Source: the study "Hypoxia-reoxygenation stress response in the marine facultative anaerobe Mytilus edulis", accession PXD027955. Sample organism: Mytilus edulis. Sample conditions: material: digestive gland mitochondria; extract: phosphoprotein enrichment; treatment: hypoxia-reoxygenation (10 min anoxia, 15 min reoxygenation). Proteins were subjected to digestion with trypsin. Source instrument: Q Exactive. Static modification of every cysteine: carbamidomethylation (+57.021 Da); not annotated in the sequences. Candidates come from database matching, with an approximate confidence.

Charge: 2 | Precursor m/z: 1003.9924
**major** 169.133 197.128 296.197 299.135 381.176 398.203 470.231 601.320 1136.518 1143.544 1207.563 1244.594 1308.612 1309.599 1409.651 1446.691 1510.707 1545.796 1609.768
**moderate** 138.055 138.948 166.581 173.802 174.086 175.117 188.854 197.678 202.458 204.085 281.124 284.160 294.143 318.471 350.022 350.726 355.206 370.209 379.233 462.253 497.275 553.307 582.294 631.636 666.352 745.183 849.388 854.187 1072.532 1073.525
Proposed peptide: NSPVVTTTAFM(ox)QMLDHAK
Confidence in the match: low, 50%
Other possibilities: NSPVVTTTAFMQM(ox)LDHAK, low, 45%
Localization is not certain.
From protein: Guanylate cyclase (MEDL_20073, A0A8S3RGD5) | Protein's organism: Mytilus edulis | Measured neutral mass: 2005.970 Da
Peak labels for the leading candidate: 174.086 [a2], 281.124 [b3-H2O], 284.160 [SPV internal], 296.197 [PVV internal], 299.135 [b3], 355.206 [y3], 370.209 [a4], 381.176 [b4-NH3], 398.203 [b4], 470.231 [y4], 497.275 [b5], 1136.518 [y9], 1207.563 [y10], 1308.612 [y11], 1409.651 [y12], 1510.707 [y13], 1609.768 [y14]